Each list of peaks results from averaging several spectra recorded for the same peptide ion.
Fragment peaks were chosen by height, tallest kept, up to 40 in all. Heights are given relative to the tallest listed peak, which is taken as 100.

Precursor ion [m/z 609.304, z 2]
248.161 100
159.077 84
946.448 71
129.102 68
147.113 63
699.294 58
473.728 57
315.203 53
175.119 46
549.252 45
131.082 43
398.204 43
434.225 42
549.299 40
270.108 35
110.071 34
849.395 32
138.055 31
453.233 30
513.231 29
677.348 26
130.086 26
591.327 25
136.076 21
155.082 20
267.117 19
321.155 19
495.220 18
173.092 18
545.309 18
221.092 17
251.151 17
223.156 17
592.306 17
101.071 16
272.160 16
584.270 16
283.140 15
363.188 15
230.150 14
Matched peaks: 147.113 y1 | 248.161 y2 | 363.188 y3 | 434.225 y4 | 549.252 y5 | 677.348 y6 | 849.395 y8 | 946.448 y9 | 473.728 y9 2+ | 159.077 b2 | 272.160 b3 | 129.102 y1-H2O | 130.086 y1-NH3 | 230.150 y2-H2O | 131.082 a2 | 155.082 internal PG | 270.108 internal PGD | 398.204 internal PGDK | 513.231 internal PGDKN(+0.98) | 584.270 internal PGDKN(+0.98)A
Top hit: SALPGDKN(+0.98)ADTK (99%)
Matched intensity: 61%
Backbone bonds with an ion: 9 of 11
Protein's organism: Escherichia coli
Order not shown by the fragments: S1-A2, G5-D6

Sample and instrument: Sample organism: Escherichia coli. For these spectra the fragmentation method was HCD.